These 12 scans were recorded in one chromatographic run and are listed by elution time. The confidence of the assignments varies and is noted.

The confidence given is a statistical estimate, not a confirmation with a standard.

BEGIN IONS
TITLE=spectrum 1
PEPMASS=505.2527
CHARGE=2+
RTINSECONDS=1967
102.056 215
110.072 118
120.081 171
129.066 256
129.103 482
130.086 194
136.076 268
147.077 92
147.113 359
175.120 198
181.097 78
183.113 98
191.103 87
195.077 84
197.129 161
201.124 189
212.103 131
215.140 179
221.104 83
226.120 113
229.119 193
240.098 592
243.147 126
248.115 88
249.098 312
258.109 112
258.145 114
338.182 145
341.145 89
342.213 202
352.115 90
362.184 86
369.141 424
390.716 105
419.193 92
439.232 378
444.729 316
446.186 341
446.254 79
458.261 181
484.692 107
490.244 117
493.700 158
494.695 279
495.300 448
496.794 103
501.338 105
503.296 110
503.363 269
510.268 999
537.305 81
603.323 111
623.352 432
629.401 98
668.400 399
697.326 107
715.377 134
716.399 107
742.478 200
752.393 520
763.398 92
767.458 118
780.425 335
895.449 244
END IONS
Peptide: EQEIATYR (99%)
PTMs: none
Monoisotopic mass: 1008.4876 Da
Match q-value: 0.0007
Annotated peaks: a1 (102.056) | immonium Y (136.076) | y1 (175.120) | b2-H2O (240.098) | b2 (258.109) | y2 (338.182) | b3-H2O (369.141) | y3 (439.232) | y4 (510.268) | y5 (623.352) | y6 (752.393)

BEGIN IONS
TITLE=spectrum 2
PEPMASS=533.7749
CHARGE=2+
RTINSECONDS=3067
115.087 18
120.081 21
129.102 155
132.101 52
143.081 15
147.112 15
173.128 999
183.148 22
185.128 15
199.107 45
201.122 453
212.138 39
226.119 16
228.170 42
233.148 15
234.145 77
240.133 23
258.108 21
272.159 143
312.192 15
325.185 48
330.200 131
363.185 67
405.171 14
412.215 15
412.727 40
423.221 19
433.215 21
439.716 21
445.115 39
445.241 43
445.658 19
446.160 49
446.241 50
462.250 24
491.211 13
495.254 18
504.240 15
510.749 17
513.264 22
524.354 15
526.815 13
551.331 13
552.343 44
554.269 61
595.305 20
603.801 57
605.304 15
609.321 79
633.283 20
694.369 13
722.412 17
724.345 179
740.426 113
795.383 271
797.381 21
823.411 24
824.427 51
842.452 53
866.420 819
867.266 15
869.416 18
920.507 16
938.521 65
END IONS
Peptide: SLAADFVESK (99%)
PTMs: none
Monoisotopic mass: 1065.5342 Da
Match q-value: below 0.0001
From protein: Albumin (ALB, P02768)
Annotated peaks: int(AA-CO) (115.087) | immonium F (120.081) | y1-H2O (129.102) | int(AA) (143.081) | y1 (147.112) | a2 (173.128) | int(LA) (185.128) | b2 (201.122) | y2 (234.145) | int(AAD) (258.108) | b3 (272.159) | b4-H2O (325.185) | y3 (363.185) | y4 (462.250) | int(DFVE) (491.211) | y5 (609.321) | y6 (724.345) | y7 (795.383) | y8 (866.420)

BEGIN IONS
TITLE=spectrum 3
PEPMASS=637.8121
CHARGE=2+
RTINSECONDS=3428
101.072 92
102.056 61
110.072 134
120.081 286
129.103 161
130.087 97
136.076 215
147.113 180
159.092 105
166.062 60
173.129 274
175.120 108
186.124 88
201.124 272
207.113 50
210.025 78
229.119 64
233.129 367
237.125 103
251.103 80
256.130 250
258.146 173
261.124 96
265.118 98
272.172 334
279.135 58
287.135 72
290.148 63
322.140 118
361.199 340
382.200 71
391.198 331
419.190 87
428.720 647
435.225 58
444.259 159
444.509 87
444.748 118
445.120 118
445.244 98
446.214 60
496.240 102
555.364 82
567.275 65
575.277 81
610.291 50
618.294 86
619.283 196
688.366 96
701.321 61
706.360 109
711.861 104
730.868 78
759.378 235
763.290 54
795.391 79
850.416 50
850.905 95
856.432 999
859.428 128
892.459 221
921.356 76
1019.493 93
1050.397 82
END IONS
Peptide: TGPYPPSVDWR (99%)
PTMs: none
Monoisotopic mass: 1273.6091 Da
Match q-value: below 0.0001
From protein: Pro-cathepsin H (CTSH, P09668)
Annotated peaks: immonium Y (136.076) | immonium W (159.092) | y1 (175.120) | b3 (256.130) | y2 (361.199) | a4 (391.198) | b4 (419.190) | y7++ (428.720) | int(PPSVD) (496.240) | y6 (759.378) | y7 (856.432) | y8 (1019.493)

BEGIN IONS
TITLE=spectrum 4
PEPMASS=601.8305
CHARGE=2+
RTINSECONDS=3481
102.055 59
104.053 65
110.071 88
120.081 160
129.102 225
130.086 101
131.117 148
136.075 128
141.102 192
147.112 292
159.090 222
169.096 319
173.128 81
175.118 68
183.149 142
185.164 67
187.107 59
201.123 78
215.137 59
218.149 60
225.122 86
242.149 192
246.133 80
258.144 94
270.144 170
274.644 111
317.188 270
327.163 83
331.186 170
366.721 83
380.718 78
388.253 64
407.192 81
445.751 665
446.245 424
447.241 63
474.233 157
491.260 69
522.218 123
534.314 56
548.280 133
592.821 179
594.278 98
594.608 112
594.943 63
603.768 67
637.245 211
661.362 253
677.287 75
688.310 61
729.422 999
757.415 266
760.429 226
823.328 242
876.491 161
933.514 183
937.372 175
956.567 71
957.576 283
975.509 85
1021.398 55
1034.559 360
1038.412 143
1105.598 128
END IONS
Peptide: PATGFPLGSSLR (99%)
PTMs: none
Monoisotopic mass: 1201.6455 Da
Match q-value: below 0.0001
From protein: Mucin-4 (MUC4, Q99102)
Annotated peaks: immonium F (120.081) | a2 (141.102) | b2 (169.096) | y1 (175.118) | a3 (242.149) | int(LGS) (258.144) | b3 (270.144) | b4 (327.163) | b5 (474.233) | parent-H2O++ (592.821) | y7 (729.422) | y8 (876.491) | y9 (933.514) | y10 (1034.559) | y11 (1105.598)

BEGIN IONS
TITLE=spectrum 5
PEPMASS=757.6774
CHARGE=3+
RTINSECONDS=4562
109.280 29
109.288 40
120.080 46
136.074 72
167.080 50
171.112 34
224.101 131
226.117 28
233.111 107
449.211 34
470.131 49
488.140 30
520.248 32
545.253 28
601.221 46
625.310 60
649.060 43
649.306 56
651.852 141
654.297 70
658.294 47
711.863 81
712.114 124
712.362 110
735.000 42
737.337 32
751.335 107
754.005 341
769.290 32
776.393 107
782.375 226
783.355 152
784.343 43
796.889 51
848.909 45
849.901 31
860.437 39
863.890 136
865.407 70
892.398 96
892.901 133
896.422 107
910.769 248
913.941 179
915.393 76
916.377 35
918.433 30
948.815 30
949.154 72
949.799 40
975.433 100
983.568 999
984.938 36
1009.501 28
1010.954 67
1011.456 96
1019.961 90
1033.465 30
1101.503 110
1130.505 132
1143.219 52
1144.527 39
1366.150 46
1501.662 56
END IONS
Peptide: DGWHSWPIAHQWPQGPSAVD (85%)
PTMs: none
Monoisotopic mass: 2270.0293 Da
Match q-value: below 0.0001
From protein: Hemopexin (HPX, P02790)
Annotated peaks: y2 (233.111) | y6 (545.253) | b11++ (658.294) | b12++ (751.335) | b14++ (863.890) | b15++ (892.398) | b15++ isotope (892.901) | b17-H2O++ (975.433) | b18-H2O++ (1010.954) | b18-H2O++ isotope (1011.456) | b18++ (1019.961) | b12 (1501.662)

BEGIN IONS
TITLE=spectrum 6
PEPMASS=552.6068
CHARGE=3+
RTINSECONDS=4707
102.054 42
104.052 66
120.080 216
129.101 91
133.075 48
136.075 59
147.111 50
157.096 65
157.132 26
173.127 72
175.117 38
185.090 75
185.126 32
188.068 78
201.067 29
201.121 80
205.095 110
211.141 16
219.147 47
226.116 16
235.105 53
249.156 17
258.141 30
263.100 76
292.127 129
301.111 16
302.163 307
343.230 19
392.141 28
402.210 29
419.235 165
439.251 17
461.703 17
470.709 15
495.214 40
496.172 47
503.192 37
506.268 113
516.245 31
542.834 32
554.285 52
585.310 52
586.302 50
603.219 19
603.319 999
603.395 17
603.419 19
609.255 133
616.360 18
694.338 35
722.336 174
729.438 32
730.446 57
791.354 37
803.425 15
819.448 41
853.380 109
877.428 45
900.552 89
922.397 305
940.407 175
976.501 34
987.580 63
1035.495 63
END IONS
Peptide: DGDAHLLMSIPSPFR (99%)
PTMs: none
Monoisotopic mass: 1654.8137 Da
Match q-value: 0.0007
From protein: IgGFc-binding protein (FCGBP, Q9Y6R7)
Annotated peaks: immonium M (104.052) | immonium F (120.080) | int(PS-CO) (157.096) | int(SI-CO) (173.127) | y1 (175.117) | int(PS) (185.090) | int(SI) (201.121) | int(IP) (211.141) | y5++ (302.163) | y3-NH3 (402.210) | y3 (419.235) | b9-H2O++ (461.703) | b9++ (470.709) | b5 (496.172) | y4 (506.268) | y5-H2O (585.310) | y5 (603.319) | b6 (609.255) | b7 (722.336) | y7 (803.425) | b8 (853.380) | b9-H2O (922.397) | b9 (940.407)

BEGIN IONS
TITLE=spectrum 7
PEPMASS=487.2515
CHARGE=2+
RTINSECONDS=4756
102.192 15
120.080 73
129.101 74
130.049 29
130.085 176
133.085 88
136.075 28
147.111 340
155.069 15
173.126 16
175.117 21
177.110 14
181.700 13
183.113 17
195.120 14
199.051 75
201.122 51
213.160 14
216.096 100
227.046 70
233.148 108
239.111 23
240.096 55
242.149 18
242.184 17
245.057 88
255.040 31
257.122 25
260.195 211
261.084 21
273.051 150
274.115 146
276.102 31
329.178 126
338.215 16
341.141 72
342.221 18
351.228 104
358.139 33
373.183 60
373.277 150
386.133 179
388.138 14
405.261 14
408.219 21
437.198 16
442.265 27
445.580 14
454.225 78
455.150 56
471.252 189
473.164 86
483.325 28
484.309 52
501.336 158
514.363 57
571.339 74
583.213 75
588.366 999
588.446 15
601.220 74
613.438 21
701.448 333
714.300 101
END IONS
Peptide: C(pyrocam)ELSQLLK (75%)
Annotated peaks: y1-H2O (129.101) | y1-NH3 (130.085) | y1 (147.111) | int(LS-CO) (173.126) | int(LS-H2O) (183.113) | int(LS) (201.122) | int(SQ) (216.096) | int(QL) (242.149) | y2-H2O (242.184) | a2 (245.057) | b2-H2O (255.040) | y2 (260.195) | b2 (273.051) | int(LSQ) (329.178) | y6-H2O++ (342.221) | y6++ (351.228) | a3 (358.139) | y3 (373.277) | b3 (386.133) | int(LSQL) (442.265) | b4-H2O (455.150) | b4 (473.164) | y4-H2O (483.325) | y4-NH3 (484.309) | y4 (501.336) | y5-NH3 (571.339) | b5-H2O (583.213) | y5 (588.366) | b5 (601.220) | y6 (701.448) | b6 (714.300)

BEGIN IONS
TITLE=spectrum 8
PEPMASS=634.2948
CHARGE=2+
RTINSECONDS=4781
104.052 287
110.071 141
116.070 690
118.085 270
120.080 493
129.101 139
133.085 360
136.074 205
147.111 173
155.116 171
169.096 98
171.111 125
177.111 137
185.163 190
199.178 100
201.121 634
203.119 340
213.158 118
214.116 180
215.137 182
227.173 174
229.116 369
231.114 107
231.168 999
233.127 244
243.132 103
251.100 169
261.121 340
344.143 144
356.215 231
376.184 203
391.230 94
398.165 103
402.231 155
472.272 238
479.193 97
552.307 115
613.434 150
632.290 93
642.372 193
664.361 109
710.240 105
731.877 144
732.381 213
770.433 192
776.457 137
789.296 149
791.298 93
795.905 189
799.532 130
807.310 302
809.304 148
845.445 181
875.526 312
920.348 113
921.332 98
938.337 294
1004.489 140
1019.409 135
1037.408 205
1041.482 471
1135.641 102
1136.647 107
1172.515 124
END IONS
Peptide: DLDSQTM(ox)MVLV (98%)
PTMs: oxidation on M7
Monoisotopic mass: 1266.5836 Da
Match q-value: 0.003
From protein: Alpha-1-antichymotrypsin (SERPINA3, P01011)
Annotated peaks: immonium M (104.052) | y1 (118.085) | a2 (201.121) | y2-H2O (213.158) | b2 (229.116) | y2 (231.168) | b3 (344.143) | int(TM(ox)MV) (479.193) | b7-H2O (789.296) | b7 (807.310) | b8-H2O (920.348) | b8-NH3 (921.332) | b8 (938.337) | b9-H2O (1019.409) | b9 (1037.408)

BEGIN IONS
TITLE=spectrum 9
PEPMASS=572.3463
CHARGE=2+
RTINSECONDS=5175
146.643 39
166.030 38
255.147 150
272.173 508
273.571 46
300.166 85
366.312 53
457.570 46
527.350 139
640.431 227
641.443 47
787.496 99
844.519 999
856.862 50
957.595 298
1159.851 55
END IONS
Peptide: WLGFLGPIIK (99%)
PTMs: none
Monoisotopic mass: 1142.6852 Da
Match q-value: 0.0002
From protein: Ceruloplasmin (CP, P00450)
Annotated peaks: a2 (272.173) | b2 (300.166) | y5 (527.350) | y6 (640.431) | y7 (787.496) | y8 (844.519) | y9 (957.595)

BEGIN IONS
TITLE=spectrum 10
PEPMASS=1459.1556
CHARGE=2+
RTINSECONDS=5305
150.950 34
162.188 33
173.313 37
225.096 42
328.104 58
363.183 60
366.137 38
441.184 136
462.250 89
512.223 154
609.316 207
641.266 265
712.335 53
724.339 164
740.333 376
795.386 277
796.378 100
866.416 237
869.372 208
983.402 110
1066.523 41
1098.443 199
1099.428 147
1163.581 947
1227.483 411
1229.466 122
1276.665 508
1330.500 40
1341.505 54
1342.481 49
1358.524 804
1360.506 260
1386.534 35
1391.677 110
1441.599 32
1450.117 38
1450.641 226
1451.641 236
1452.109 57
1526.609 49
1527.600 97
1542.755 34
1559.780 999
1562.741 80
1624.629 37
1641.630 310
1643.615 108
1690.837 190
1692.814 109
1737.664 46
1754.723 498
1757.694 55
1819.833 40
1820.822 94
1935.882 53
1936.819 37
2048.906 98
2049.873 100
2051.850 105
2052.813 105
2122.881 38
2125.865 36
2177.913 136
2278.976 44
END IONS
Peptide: SHCIAEVENDEMPADLPSLAADFVESK (99%)
PTMs: none
Monoisotopic mass: 2916.3157 Da
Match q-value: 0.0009
From protein: Albumin (ALB, P02768)
Annotated peaks: b2 (225.096) | b3 (328.104) | y3 (363.183) | b4 (441.184) | y4 (462.250) | b5 (512.223) | y5 (609.316) | b6 (641.266) | a7 (712.335) | y6 (724.339) | b7 (740.333) | y7 (795.386) | y8 (866.416) | b8 (869.372) | y10 (1066.523) | b10 (1098.443) | y11 (1163.581) | b11 (1227.483) | y12 (1276.665) | b12-NH3 (1341.505) | b12 (1358.524) | y13 (1391.677) | parent-NH3++ (1450.641) | b14 (1526.609) | y15-NH3 (1542.755) | y15 (1559.780) | b15 (1641.630) | y16 (1690.837) | b16 (1754.723) | y19 (2048.906)

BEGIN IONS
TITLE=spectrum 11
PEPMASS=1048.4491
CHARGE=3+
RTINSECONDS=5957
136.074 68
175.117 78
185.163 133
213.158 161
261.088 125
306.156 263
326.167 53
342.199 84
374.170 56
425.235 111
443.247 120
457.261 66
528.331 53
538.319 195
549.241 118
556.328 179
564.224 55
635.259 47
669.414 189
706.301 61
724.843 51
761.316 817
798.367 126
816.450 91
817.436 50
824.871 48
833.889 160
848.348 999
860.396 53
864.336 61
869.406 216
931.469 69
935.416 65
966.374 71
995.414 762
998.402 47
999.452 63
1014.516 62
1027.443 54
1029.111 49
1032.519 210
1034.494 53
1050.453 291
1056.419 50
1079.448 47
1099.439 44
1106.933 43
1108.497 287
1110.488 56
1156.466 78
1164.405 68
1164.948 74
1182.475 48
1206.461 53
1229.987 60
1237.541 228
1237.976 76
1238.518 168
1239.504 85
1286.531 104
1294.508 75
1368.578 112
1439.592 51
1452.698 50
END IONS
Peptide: not identified

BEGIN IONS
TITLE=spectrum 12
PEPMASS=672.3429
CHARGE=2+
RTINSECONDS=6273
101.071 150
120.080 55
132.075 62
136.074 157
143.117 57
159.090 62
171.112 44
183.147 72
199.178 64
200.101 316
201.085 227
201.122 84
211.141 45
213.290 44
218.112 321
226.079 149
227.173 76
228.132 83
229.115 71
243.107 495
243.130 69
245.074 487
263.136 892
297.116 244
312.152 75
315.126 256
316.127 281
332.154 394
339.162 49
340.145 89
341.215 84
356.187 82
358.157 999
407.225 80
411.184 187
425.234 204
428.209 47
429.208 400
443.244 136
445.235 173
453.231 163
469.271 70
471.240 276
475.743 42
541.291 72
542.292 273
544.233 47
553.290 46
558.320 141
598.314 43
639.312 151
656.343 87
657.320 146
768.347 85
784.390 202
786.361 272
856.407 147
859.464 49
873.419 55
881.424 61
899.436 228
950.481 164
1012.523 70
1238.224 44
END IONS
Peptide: EDLIWELLNQA (99%)
PTMs: none
Monoisotopic mass: 1342.6769 Da
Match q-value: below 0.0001
From protein: Serotransferrin (TF, P02787)
Annotated peaks: immonium Q (101.071) | immonium W (159.090) | int(LI-CO) (199.178) | y2-H2O (200.101) | y2-NH3 (201.085) | int(DL-CO) (201.122) | y2 (218.112) | int(LI) (227.173) | int(LN) (228.132) | int(DL) (229.115) | int(NQ) (243.107) | int(EL) (243.130) | b2 (245.074) | y3-NH3 (315.126) | int(WE) (316.127) | y3 (332.154) | b3-H2O (340.145) | int(LLN) (341.215) | int(LNQ) (356.187) | b3 (358.157) | y4-NH3 (428.209) | int(IWE) (429.208) | a4 (443.244) | y4 (445.235) | b4-H2O (453.231) | int(LLNQ) (469.271) | b4 (471.240) | y5-NH3 (541.291) | int(LIWE) (542.292) | y5 (558.320) | b5-H2O (639.312) | b5 (657.320) | b6-H2O (768.347) | b6 (786.361) | y7-NH3 (856.407) | b7-H2O (881.424) | b7 (899.436) | b8 (1012.523)

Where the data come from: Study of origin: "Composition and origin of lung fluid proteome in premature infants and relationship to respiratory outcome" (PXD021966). The sample is from Homo sapiens. Sample conditions: material: tracheal aspirate; clinical group: intubated premature infant with lung injury. Protein digestion was performed with trypsin. The spectra come from Q Exactive, and fragmentation was by HCD.